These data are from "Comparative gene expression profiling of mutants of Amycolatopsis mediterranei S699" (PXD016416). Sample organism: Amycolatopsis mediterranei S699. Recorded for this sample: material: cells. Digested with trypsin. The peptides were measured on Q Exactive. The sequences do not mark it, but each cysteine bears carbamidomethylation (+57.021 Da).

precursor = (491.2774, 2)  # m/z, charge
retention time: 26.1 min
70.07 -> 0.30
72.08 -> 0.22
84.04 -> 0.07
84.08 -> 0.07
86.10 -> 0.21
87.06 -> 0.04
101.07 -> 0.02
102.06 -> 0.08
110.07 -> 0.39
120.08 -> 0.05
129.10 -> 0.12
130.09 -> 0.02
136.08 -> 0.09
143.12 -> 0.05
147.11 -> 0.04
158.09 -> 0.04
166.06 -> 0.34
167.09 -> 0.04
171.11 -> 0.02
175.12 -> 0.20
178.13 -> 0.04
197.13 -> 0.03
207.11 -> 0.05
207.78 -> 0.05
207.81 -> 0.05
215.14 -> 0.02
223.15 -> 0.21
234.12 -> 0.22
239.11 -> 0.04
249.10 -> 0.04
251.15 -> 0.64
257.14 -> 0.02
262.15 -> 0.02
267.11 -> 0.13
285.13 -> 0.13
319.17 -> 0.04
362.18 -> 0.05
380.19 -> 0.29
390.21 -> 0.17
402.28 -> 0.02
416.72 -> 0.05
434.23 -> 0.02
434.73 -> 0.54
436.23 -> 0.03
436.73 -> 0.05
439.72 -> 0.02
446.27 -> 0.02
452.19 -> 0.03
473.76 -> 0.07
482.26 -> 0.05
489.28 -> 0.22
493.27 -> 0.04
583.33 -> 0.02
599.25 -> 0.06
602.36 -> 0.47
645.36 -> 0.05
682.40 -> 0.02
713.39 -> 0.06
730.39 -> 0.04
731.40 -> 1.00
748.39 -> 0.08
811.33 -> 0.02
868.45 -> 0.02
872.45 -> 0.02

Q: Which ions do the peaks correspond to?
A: [(175.12, "y1+ +R"), (319.17, "y3+ +SG"), (390.21, "y4+ +A"), (489.28, "y5+ +V"), (602.36, "y6+ +L"), (731.40, "y7+ +E"), (434.73, "y8++ +H"), (251.15, "b2+ +LH"), (380.19, "b3+ +E"), (493.27, "b4+ +L"), (158.09, "y1-NH3+"), (713.39, "y7-H2O+"), (362.18, "b3-H2O+"), (223.15, "a2+"), (143.12, "int(VA-CO)"), (171.11, "int(VA)"), (239.11, "int(HE-CO)"), (249.10, "int(HE-H2O)"), (267.11, "int(HE)"), (72.08, "Imm-V"), (84.04, "Imm-E-H2O"), (86.10, "Imm-L/I"), (102.06, "Imm-E"), (110.07, "Imm-H")]

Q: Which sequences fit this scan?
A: LHELVASGR [99%]

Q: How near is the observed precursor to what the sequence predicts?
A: The m/z should be 491.2774 in theory, so the error is -0.1 ppm.

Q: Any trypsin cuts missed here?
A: There are none.

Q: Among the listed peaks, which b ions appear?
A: b2, b3 and b4.

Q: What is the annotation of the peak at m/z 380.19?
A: The peak at m/z 380.19 is b3+: the first 3 residues (LHE), charge 1+.